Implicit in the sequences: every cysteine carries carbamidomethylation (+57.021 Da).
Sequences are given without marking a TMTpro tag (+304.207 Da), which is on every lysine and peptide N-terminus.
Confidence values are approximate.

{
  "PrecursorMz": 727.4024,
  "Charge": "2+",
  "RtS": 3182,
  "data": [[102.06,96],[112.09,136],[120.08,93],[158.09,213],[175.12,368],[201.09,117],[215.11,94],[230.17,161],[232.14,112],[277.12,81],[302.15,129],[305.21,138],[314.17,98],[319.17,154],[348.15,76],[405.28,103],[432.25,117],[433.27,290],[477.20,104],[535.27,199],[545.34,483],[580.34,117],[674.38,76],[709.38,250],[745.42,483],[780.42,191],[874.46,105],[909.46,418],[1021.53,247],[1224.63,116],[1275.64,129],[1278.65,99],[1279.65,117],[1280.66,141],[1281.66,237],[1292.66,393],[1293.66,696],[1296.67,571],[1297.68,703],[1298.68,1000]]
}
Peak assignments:
  175.12 y_1+ +R
  232.14 y_2+ +G
  319.17 y_3+ +S
  432.25 y_4+ +L
  545.34 y_5+ +L
  674.38 y_6+ +E
  745.42 y_7+ +A
  874.46 y_8+ +E
  1021.53 y_9+ +F
  433.27 b_1+ +Q
  580.34 b_2+ +F
  709.38 b_3+ +E
  780.42 b_4+ +A
  909.46 b_5+ +E
  158.09 y_1-NH3+
  215.11 y_2-NH3+
  302.15 y_3-NH3+
  405.28 a_1+
  201.09 int(EA)
  277.12 int(FE)
  314.17 int(AEL)
  348.15 int(FEA)
  477.20 int(FEAE)
  102.06 immonium E
  112.09 immonium R-NH3
  120.08 immonium F
  305.21 cleaved tag
Leading candidate: QFEAELLSGR
Match probability: 0.99
Modifications: only the fixed ones; Elemental formula: C58[13C]7H105N15[15N]2O20; Error: +0.4 ppm; Share of listed intensity explained: 52%; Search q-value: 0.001; Order taken from the database: none

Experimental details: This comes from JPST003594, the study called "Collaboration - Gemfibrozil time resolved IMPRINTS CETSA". Sample source (organism): Homo sapiens. Conditions of this sample: strain: PC3; fraction: 7. The protease used was trypsin. The spectra come from Q Exactive, and fragmentation was by HCD.